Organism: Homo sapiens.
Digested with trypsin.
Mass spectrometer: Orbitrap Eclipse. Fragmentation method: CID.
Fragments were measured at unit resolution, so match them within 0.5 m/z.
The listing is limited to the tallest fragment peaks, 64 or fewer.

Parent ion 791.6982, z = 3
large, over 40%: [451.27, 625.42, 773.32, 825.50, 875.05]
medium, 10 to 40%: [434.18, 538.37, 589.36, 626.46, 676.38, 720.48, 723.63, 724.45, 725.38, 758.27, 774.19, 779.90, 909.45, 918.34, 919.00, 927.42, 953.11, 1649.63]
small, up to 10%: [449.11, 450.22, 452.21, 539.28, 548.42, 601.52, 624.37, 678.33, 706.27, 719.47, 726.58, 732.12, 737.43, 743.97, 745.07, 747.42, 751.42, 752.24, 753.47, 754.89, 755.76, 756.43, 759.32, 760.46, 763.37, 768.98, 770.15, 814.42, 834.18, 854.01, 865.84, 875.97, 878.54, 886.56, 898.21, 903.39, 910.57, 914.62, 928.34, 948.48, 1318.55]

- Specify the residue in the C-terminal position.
  Lysine, i.e. K.

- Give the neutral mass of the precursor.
  From (m/z − 1.00728) × 3 we get 2372.073 Da.

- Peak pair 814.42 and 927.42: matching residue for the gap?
  Observed 113.00, residue mass 113.08, matched to leucine or isoleucine (L/I).

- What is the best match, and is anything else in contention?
  1) GSEYDDFLDEFMEAVSSK[+304.2071], 0.99

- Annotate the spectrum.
  451.27 y1 +K[+304.2071], 538.37 y2 +S, 625.42 y3 +S, 724.45 y4 +V, 723.63 y10^2, 854.01 y12^2 +FL, 814.42 b7, 927.42 b8 +L, 1318.55 b11 +DEF, 1649.63 b14 +MEA, 825.50 b14^2, 875.05 b15^2 +V, 918.34 b16^2 +S, 865.84 b15-H2O^2, 953.11 b17-H2O^2, 909.45 b16-H2O^2 or b8-H2O, 452.21 y1 iso1, 539.28 y2 iso1, 626.46 y3 iso1, 928.34 b8 iso1

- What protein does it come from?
  NADP-dependent malic enzyme (ME1, P48163), residues 218 to 235.

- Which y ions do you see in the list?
  y1, y2, y3, y4, y10 and y12.

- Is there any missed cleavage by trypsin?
  Missed cleavages: none.